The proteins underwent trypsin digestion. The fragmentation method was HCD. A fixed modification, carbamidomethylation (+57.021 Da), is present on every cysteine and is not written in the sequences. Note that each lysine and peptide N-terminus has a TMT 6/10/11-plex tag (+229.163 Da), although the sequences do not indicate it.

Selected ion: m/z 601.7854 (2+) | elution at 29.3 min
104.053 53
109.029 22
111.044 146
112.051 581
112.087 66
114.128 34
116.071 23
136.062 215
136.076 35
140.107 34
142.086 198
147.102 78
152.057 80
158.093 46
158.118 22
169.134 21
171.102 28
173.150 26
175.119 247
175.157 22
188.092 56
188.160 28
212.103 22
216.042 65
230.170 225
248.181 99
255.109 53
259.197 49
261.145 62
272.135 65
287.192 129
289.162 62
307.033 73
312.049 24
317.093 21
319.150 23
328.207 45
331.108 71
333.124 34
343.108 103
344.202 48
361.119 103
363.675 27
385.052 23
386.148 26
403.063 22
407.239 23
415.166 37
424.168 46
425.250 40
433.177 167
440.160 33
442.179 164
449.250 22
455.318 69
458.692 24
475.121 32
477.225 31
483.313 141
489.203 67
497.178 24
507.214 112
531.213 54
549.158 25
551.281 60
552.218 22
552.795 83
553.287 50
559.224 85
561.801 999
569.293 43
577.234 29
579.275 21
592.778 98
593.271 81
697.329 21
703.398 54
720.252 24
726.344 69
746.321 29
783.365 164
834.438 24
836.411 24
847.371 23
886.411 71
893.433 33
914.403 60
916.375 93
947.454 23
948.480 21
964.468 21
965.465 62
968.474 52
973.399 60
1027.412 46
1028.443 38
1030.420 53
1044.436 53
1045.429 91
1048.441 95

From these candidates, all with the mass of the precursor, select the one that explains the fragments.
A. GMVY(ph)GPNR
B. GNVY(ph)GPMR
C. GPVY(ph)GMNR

C; GPVY(ph)GMNR.

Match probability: 0.99
Fragment matches: {"104.05": "M immonium", "112.09": "R-17 immonium", "136.08": "Y immonium", "158.09": "y(1)-17", "175.12": "y(1)", "216.04": "Y(ph) immonium", "230.17": "cleaved tag", "259.20": "a(1)", "272.14": "y(2)-17", "287.19": "b(1)", "289.16": "y(2)", "440.16": "int(PVY(ph))", "455.32": "a(3)", "458.69": "y(7)^2", "477.23": "y(4)", "483.31": "b(3)", "497.18": "int(PVY(ph)G)", "552.80": "precursor-98^2", "592.78": "precursor-18^2", "593.27": "precursor-17^2", "720.25": "y(5)", "726.34": "b(4)", "783.37": "b(5)", "886.41": "a(6)", "914.40": "b(6)", "916.38": "y(7)", "1028.44": "b(7)"}